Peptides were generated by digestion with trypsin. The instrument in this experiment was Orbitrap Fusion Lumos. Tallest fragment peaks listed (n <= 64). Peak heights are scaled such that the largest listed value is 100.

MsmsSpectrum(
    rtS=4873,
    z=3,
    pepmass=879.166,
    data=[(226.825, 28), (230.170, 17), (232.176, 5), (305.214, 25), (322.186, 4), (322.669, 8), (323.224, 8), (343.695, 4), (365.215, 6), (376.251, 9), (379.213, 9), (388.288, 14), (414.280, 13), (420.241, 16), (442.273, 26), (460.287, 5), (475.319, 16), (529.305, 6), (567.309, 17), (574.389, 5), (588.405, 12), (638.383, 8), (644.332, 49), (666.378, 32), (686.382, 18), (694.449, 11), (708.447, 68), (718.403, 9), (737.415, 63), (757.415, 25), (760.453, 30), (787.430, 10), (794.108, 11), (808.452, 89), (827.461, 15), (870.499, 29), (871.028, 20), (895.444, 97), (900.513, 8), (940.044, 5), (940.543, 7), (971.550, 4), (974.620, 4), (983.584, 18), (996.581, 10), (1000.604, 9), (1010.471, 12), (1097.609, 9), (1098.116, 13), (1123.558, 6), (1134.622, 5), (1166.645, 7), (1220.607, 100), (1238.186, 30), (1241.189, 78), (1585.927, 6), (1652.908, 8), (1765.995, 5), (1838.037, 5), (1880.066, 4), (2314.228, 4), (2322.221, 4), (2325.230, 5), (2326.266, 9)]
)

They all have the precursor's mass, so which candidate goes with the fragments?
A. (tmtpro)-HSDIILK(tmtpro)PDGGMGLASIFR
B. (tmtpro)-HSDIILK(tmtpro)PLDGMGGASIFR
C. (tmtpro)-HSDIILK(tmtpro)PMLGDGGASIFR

Final answer: B, (tmtpro)-HSDIILK(tmtpro)PLDGMGGASIFR. Matched b and y ions stand at 17 for A, 20 for B and 17 for C.

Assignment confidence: 0.99
Annotated peaks: 1220.607 -> y12 | 895.444 -> y9 | 708.447 -> b7^2 | 644.332 -> b3 | 870.499 -> b5 | 442.273 -> b1 | 757.415 -> b4 | 305.214 -> whole tag | 871.028 -> b10^2 | 983.584 -> b6 | 1098.116 -> y18^2+i | 414.280 -> a1 | 1010.471 -> y10 | 996.581 -> y16^2 | 379.213 -> b4^2 | 1097.609 -> y18^2 | 322.669 -> b3^2 | 1652.908 -> y13 | 940.543 -> y15^2+i | 529.305 -> b2 | 1123.558 -> y11 | 1765.995 -> y14 | 940.044 -> y15^2 | 322.186 -> y2